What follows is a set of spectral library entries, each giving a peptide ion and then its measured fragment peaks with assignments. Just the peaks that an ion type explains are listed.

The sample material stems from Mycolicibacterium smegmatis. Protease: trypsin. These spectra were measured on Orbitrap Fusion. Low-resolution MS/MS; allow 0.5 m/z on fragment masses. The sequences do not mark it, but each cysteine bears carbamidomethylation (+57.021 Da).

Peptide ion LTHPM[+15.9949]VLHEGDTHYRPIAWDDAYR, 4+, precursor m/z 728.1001
136.10	19	Y immonium
175.07	16	y1+
187.14	20	a2+
334.21	17	b3-H2O+
352.14	18	b3+
409.23	16	y3+
473.52	17	b8++
524.24	27	y4+
555.40	29	y13+++
695.48	38	b6+
713.55	30	y11++
823.51	24	y13-H2O++
832.09	60	y13++
853.64	100	y21+++
918.75	68	y15++
983.26	38	y16++
1051.83	63	y17++
1107.93	19	y18++
Match probability: 99%

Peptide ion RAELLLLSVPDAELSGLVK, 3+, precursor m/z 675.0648
129.15	15	a1+ or y1-H2O+
470.23	16	b4+
503.25	18	y5+
514.78	43	y10++
583.36	75	b5+
616.38	20	y6+
668.42	18	a6+
696.51	62	b6+
697.51	28	b6+ isotope
809.55	12	b7+
816.50	26	y8+
878.63	79	b8-H2O+
879.65	35	b8-H2O+ isotope
896.54	52	b8+
897.54	13	b8+ isotope
931.52	23	y9+
995.74	17	b9+
996.59	14	b9+ isotope
1028.57	100	y10+
1029.60	41	y10+ isotope
Match probability: 99%